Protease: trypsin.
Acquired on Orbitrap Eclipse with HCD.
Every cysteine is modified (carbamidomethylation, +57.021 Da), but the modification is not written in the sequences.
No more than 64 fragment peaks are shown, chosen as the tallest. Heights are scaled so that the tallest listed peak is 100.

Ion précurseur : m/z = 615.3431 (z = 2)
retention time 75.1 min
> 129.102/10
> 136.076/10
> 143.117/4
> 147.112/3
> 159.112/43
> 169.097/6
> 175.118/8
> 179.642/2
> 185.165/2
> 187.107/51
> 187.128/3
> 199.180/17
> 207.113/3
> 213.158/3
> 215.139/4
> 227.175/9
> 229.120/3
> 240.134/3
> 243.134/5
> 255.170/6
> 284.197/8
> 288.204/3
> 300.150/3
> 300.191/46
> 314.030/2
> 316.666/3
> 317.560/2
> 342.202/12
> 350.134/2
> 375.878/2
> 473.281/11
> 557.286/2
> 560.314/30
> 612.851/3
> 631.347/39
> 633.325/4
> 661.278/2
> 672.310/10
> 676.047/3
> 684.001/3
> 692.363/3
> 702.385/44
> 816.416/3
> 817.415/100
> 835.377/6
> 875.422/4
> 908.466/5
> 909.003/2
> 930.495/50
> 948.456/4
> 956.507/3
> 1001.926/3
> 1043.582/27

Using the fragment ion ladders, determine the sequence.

Converting the precursor at m/z 615.3431 (2+) to neutral mass gives 1228.672 Da.

Stepping through the y ions from the C-terminus, beginning from water plus a proton (19.018):
y1 175.118: +156.100 = R
y2 288.204: +113.086 = L/I
y4 473.281: +185.077 = a gap consistent with A + N, or G + Q
y5 560.314: +87.033 = S
y6 631.347: +71.033 = A
y7 702.385: +71.038 = A
y8 817.415: +115.030 = D
y9 930.495: +113.080 = L/I
y10 1043.582: +113.087 = L/I
From the final y ion to the full peptide (MH+): 186.10 = a gap consistent with W, or S + V

The b series goes from the N-terminus, and its starting value is a proton (1.007):
b2 187.107: +186.100 = a gap consistent with S + V
b3 300.191: +113.084 = L/I

Sequence with mass gaps: [186.100]LLDAAS[185.077]LR. L is written for L/I.

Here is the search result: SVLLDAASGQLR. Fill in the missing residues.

186.100 Da is SV, whose residues add up to 186.100.
185.077 Da is GQ, whose residues add up to 185.080.
Whole peptide: calculated 1228.678 Da, measured 1228.672.

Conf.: 0.99
Fragment annotation: a2 at 159.112 | b2-18 at 169.097 | y1 at 175.118 | VL-28 internal at 185.165 | b2 at 187.107 | LL-28 internal at 199.180 | VL internal at 213.158 | LL internal at 227.175 | LD internal at 229.120 | y2 at 288.204 | b3 at 300.191 | LLD internal at 342.202 | y4 at 473.281 | y5 at 560.314 | y6 at 631.347 | y7 at 702.385 | y8 at 817.415 | y9 at 930.495 | y10 at 1043.582